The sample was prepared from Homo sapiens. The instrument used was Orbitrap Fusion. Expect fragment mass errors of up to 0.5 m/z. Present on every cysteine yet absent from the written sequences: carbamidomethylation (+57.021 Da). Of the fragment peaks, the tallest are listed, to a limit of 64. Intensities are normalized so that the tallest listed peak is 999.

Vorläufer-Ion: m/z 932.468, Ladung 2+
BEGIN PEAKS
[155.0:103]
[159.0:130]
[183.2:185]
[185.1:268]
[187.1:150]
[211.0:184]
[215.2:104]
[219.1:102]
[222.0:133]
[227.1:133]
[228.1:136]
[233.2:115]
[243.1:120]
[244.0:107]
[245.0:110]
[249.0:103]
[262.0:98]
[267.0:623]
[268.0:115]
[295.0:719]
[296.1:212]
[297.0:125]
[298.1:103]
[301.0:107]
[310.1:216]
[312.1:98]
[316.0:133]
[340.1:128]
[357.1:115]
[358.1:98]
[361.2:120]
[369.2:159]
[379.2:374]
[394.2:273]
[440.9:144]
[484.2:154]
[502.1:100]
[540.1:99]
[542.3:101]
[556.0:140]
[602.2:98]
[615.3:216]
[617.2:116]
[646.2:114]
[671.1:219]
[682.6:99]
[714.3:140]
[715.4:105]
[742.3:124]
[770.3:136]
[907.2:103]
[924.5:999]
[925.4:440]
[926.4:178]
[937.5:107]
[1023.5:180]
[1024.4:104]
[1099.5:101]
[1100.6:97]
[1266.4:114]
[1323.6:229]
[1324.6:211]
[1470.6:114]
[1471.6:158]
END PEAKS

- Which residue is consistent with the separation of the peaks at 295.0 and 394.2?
  Spacing 99.2 -> valine (V), residue mass 99.1.

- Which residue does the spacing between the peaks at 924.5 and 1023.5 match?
  The gap amounts to 99.0; the matching residue is valine (V) at residue mass 99.1.

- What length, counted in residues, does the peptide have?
  Its length is 16 residues.

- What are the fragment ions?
  * 155.0 = y1 +K(+8.01)
* 369.2 = y3 +DV
* 484.2 = y4 +D
* 615.3 = y5 +M
* 714.3 = y6 +V
* 924.5 = y8 +PL
* 1023.5 = y9 +V
* 1323.6 = y12 +GGW
* 1470.6 = y13 +F
* 295.0 = b2 +MY
* 394.2 = b3 +V
* 267.0 = a2
* 159.0 = imm W
* 925.4 = y8 isotope
* 1024.4 = y9 isotope
* 1324.6 = y12 isotope

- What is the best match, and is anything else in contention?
  1. MYVFGGWVPLVMDDVK(+8.01)	99%